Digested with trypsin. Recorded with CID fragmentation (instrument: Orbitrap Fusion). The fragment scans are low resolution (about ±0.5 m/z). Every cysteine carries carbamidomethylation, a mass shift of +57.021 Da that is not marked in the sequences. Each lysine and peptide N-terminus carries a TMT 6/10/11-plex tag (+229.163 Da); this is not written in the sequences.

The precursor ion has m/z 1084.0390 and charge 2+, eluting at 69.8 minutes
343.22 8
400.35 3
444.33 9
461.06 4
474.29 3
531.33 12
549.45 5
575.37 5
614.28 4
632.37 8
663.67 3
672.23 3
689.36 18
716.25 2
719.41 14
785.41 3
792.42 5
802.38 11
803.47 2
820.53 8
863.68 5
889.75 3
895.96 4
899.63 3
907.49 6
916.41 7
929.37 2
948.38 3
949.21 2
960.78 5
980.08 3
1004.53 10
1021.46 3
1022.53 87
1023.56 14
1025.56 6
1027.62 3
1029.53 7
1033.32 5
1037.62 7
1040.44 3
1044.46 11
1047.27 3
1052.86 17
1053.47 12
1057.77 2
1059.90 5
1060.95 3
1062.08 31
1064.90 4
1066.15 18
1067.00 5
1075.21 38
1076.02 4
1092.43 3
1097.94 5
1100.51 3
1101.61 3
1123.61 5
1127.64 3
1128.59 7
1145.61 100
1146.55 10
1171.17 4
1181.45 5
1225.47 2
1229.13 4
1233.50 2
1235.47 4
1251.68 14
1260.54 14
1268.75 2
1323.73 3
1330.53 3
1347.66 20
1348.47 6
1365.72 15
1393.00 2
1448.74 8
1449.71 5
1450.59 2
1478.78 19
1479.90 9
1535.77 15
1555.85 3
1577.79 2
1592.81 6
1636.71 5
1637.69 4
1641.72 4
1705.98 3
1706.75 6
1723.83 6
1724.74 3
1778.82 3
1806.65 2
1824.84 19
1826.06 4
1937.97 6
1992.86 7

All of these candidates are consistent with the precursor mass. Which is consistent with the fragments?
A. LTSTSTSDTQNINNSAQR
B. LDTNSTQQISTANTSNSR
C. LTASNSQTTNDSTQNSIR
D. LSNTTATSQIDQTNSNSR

A. Counting the matched b and y ions gives 29 for A, 3 for B, 8 for C and 3 for D.

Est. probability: 0.99
Fragment matches: b1 (343.22) | b2 (444.33) | b3 (531.33) | y5 (575.37) | b4 (632.37) | y6-NH3 (672.23) | y6 (689.36) | b5 (719.41) | y7-NH3 (785.41) | a6 (792.42) | y7 or b6-H2O (802.38) | b6 (820.53) | b7 (907.49) | y8 (916.41) | b8-H2O (1004.53) | b8 (1022.53) | b8+i (1023.56) | y9 (1044.46) | prec-H2O^2 (1075.21) | b9 (1123.61) | y10-H2O (1127.64) | y10-NH3 (1128.59) | y10 (1145.61) | y10+i (1146.55) | b10 (1251.68) | y11 (1260.54) | y12-NH3 (1330.53) | y12 (1347.66) | y12+i (1348.47) | b11 (1365.72) | y13 (1448.74) | y13+i (1449.71) | b12 (1478.78) | b12+i (1479.90) | y14 (1535.77) | b13 (1592.81) | y15 (1636.71) | y15+i (1637.69) | y16 (1723.83) | y16+i (1724.74) | y17 (1824.84) | b17 (1992.86)